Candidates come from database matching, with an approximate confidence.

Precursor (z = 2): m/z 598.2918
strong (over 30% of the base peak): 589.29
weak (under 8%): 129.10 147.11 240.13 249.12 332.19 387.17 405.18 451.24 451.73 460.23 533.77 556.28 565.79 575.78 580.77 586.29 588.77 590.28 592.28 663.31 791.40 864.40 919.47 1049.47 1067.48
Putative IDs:
1. EFQKAMEGQK (0.99)
Mods: none; Formula: C51H82N14O17S; Error: -1.1 ppm; Neutral mass: 1194.569 Da
Interpreted peaks: 129.10 y1-H2O, 147.11 y1, 249.12 a2, 332.19 y3, 387.17 b3-H2O, 405.18 b3, 451.24 y8-H2O++, 451.73 y8-NH3++, 460.23 y8++, 533.77 y9++, 586.29 b5-H2O, 589.29 p-H2O++, 592.28 y5, 663.31 y6, 791.40 y7, 864.40 b7, 919.47 y8, 1049.47 b9

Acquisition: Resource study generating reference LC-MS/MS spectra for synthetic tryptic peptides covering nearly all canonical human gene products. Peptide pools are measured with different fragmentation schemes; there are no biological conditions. Conditions of this sample: run type: standard. The data were collected using HCD fragmentation. Sample: chemically synthesised peptides.